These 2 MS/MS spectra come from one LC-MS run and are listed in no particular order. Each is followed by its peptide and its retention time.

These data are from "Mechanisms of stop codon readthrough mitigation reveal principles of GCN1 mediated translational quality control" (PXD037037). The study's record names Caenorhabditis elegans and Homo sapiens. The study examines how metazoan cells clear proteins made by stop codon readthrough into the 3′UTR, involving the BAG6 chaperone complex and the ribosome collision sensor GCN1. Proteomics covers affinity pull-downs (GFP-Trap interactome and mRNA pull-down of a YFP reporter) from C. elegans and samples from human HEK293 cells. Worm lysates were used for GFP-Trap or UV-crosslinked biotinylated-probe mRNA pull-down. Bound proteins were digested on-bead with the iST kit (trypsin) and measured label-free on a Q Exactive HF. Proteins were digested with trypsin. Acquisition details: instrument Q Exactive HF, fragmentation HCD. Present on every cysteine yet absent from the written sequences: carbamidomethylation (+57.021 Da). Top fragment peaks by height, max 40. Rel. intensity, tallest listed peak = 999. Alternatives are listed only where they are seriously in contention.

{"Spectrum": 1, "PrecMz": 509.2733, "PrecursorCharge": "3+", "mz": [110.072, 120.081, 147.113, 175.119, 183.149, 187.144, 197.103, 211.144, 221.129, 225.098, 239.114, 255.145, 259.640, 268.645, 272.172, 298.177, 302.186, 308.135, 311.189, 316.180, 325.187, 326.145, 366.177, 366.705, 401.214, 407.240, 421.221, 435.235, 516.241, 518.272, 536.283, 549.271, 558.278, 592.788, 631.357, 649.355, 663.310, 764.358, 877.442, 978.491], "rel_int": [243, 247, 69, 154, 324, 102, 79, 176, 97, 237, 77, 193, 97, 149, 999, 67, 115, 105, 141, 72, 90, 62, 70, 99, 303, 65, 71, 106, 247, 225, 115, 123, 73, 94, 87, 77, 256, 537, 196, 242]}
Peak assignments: {"175.12": "y1+", "272.17": "y2+", "401.21": "y3+", "516.24": "y4+", "663.31": "y5+", "764.36": "y6+", "877.44": "y7+", "978.49": "y8+", "558.28": "y9++", "211.14": "b2+", "325.19": "b6++", "255.15": "y2-NH3+", "549.27": "y9-H2O++", "592.79": "y10-H2O++", "631.36": "b6-H2O+", "316.18": "b6-H2O++", "183.15": "a2+", "197.10": "internal SH-CO", "225.10": "internal SH", "239.11": "internal HT", "298.18": "internal PLS", "308.14": "internal SHT-H2O", "326.15": "internal SHT", "435.24": "internal PLSH", "536.28": "internal PLSHT", "110.07": "imm H", "120.08": "imm F"}
Top candidate: LPLSHTITFDEPR
Reliability: 99%
Retention time: 123.1 min

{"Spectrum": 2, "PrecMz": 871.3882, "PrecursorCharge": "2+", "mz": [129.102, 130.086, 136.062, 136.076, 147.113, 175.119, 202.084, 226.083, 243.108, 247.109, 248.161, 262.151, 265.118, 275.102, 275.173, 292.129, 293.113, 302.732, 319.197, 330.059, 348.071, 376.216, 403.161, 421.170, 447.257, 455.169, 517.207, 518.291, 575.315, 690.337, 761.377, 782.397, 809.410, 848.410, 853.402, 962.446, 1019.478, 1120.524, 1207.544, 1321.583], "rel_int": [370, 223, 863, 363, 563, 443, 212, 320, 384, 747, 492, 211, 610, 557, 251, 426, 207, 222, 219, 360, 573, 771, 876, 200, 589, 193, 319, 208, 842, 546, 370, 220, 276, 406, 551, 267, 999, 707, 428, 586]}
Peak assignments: {"147.11": "y1+", "248.16": "y2+", "319.20": "y3+", "376.22": "y4+", "447.26": "y5+", "518.29": "y6+", "575.32": "y7+", "690.34": "y8+", "761.38": "y9+", "848.41": "y10+", "962.45": "y11+", "1019.48": "y12+", "1120.52": "y13+", "1207.54": "y14+", "1321.58": "y15+", "293.11": "b2+", "421.17": "b3+", "129.10": "y1-H2O+", "130.09": "y1-NH3+", "275.10": "b2-H2O+", "403.16": "b3-H2O+", "517.21": "b4-H2O+", "265.12": "a2+", "202.08": "internal NS", "243.11": "internal QN", "292.13": "internal YQ", "136.08": "imm Y"}
Top candidate: EYQNSTGNSADGAAGATK
Reliability: 99%
Retention time: 21.8 min